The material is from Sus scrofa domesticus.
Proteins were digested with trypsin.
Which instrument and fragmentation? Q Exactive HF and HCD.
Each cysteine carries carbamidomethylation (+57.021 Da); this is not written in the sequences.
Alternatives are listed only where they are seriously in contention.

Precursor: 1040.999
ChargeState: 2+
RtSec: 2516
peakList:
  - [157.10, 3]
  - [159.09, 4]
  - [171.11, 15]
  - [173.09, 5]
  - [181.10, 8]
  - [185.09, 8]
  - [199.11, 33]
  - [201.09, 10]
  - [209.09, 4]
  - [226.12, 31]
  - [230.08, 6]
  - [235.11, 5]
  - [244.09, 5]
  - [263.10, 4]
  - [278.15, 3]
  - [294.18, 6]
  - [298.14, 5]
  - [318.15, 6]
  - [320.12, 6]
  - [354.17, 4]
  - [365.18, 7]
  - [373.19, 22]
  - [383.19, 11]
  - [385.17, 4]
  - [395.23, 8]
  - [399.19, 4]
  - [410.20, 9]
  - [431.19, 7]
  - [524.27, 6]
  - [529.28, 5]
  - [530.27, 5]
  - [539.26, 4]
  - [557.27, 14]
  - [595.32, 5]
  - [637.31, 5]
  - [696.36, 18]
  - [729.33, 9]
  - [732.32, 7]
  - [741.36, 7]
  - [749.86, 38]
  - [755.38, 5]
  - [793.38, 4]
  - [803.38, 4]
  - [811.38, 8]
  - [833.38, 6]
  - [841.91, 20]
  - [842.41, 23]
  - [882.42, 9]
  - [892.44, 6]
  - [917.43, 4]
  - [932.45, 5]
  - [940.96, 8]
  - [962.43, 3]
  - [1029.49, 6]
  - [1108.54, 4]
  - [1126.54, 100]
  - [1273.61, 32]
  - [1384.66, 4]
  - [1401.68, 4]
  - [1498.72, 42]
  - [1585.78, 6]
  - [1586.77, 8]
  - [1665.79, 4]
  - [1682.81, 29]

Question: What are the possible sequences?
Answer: {"AEPTPSPQFPFADTAETFK": "confident"}

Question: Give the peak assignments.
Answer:
157.10  internal-PS-CO
171.11  internal-PT-CO
173.09  a2
181.10  internal-PT-H2O
185.09  internal-PS
199.11  internal-PT
201.09  b2
226.12  internal-PQ
294.18  y2
298.14  b3
373.19  internal-PQF
383.19  internal-PTPS
395.23  y3
399.19  b4
410.20  internal-PSPQ
431.19  internal-PFAD
524.27  y4
557.27  internal-PSPQF
595.32  y5
637.31  y11^2+
696.36  y6
741.36  y13-NH3^2+
749.86  y13^2+
793.38  y14^2+
811.38  y7
841.91  y15^2+
842.41  y15^2+ 13C
882.42  y8
892.44  y16^2+
932.45  y17-NH3^2+
940.96  y17^2+
1029.49  y9
1108.54  y10-H2O
1126.54  y10
1273.61  y11
1384.66  y12-NH3
1401.68  y12
1498.72  y13
1585.78  y14
1586.77  y14 13C
1665.79  y15-NH3
1682.81  y15

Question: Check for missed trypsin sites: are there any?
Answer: No.

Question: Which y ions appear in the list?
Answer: y2, y3, y4, y5, y6, y7, y8, y9, y10, y11, y12, y13, y14, y15, y16 and y17.

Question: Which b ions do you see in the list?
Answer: b2, b3 and b4.